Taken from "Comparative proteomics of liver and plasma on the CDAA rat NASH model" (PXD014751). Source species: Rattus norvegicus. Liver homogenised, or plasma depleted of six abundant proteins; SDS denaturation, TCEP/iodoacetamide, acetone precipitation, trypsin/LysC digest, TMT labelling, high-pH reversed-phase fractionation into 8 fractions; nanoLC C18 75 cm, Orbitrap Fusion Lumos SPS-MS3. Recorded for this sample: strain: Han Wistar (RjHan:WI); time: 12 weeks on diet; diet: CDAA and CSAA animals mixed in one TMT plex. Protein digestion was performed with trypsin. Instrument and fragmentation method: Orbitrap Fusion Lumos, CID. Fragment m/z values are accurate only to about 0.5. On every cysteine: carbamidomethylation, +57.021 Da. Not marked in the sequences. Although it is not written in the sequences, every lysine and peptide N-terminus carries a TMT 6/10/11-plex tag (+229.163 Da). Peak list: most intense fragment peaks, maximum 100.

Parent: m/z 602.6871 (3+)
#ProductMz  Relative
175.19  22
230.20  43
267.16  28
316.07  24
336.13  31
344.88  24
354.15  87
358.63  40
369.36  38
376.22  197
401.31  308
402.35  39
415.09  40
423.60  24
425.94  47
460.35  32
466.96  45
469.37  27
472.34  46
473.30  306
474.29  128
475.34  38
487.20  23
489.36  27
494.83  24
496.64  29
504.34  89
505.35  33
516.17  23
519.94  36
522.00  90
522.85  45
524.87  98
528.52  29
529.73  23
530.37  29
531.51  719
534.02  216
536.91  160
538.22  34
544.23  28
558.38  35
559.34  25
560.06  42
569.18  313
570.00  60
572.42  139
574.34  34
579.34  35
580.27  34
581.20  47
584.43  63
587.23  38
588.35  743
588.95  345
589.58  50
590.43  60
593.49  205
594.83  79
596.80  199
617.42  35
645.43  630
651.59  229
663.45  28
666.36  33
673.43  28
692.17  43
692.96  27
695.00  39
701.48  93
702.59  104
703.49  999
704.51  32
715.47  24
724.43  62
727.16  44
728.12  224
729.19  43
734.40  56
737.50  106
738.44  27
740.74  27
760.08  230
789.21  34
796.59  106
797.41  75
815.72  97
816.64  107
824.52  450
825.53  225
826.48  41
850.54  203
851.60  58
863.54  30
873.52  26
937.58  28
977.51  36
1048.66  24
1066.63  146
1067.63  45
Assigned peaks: 703.49 [b8(2+)], 401.31 [y3], 760.08 [b9(2+)], 596.80 [precursor-H2O(3+)], 536.91 [b5(2+) or y9-H2O(2+)], 572.42 [b6(2+)], 816.64 [b10(2+)], 734.40 [y6], 402.35 [y3 13C], 977.51 [y8], 863.54 [y7], 663.45 [y5], 175.19 [y1]
Peptide: EKINEAFDLLR
Conf.: very high, 99%
Modified residues: only the fixed ones
Elemental formula: C76[13C]8H138N18[15N]2O23
Error: -3.2 ppm
Matched intensity: 22%
Bonds covered: 7 of 10
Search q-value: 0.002